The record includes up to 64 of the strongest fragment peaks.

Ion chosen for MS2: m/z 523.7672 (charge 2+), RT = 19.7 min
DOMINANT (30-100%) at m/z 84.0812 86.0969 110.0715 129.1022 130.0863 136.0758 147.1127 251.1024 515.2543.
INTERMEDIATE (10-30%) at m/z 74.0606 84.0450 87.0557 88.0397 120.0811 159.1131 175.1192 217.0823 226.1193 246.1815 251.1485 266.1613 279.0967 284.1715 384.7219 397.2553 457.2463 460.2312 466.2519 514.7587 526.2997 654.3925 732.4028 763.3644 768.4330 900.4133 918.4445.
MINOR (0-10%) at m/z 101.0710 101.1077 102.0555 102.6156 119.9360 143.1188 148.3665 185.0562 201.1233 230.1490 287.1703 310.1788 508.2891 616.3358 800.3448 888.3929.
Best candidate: DYNKELHK
Confidence: 50%
Lower-ranked matches: DYNKEIHK (50%)
Mass alone cannot separate the I and L versions.
Neutral mass: 1045.520 Da
Interpreted peaks (first sequence): [(84.0450, "immonium E-H2O"), (84.0812, "immonium K-NH3"), (86.0969, "immonium L/I"), (87.0557, "immonium N"), (88.0397, "a1+"), (101.1077, "immonium K"), (102.0555, "immonium E"), (110.0715, "immonium H"), (129.1022, "y1-H2O+"), (130.0863, "y1-NH3+"), (136.0758, "immonium Y"), (147.1127, "y1+"), (251.1024, "a2+"), (251.1485, "internal-LH"), (266.1613, "y2-H2O+"), (279.0967, "b2+"), (284.1715, "y2+"), (384.7219, "y6++"), (397.2553, "y3+"), (457.2463, "y7-H2O++"), (466.2519, "y7++"), (508.2891, "y4-H2O+"), (514.7587, "prec-H2O++"), (515.2543, "prec-NH3++"), (526.2997, "y4+"), (654.3925, "y5+"), (763.3644, "b6+"), (768.4330, "y6+"), (900.4133, "b7+")]

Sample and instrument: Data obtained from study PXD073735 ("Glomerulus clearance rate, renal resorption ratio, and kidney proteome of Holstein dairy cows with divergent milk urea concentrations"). Origin (species): Bos taurus. The sample: strain: German Holstein; material: kidney cortex and medulla; medium: total mixed ration, 15% crude protein. Digestion protease: trypsin. Which instrument? Q Exactive HF.